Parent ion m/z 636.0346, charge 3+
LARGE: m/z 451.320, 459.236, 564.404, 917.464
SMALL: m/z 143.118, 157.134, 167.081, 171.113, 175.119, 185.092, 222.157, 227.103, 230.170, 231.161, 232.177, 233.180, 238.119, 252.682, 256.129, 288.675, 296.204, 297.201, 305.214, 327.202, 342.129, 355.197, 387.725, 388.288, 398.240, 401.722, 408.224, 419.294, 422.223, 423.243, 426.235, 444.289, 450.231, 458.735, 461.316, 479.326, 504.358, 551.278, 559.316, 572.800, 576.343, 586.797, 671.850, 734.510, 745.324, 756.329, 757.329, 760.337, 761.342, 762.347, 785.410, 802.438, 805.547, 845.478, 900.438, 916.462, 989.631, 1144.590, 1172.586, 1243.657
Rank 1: [+304.2071]-RDPEDPSAVALK[+304.2071] (confidence 0.99)
Chemical formula: C71[13C]14H142N18[15N]4O26
Precursor mass error: +0.2 ppm
Source protein: Phosphatidylinositol 4-kinase beta (Pi4kb, O08561)
Interpreted peaks: internal-AV-CO 143.12 | internal-PS-H2O 167.08 | internal-AV 171.11 | internal-PS 185.09 | internal-PE 227.10 | b1++ 231.16 | internal-PSA-H2O 238.12 | internal-PSA 256.13 | b2++ 288.68 | whole tag 305.21 | internal-DPE 342.13 | internal-PSAV 355.20 | b4++ 401.72 | internal-PSAVA 426.24 | b5-H2O++ 450.23 | y1 451.32 | b5++ 459.24 | b1 461.32 | b7++ 551.28 | b2-NH3 559.32 | y2 564.40 | b2 576.34 | b8++ 586.80 | b10++ 671.85 | y4 734.51 | b4-NH3 785.41 | b4 802.44 | y5 805.55 | b5-NH3 900.44 | b5 917.46 | y7 989.63 | a8 1144.59 | b8 1172.59

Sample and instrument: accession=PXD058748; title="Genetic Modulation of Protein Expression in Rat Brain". The sample analysed here came from Rattus norvegicus. Conditions of this sample: material: whole brain. Proteolytic enzyme: trypsin. Instrument: Orbitrap Fusion (fragmentation by HCD).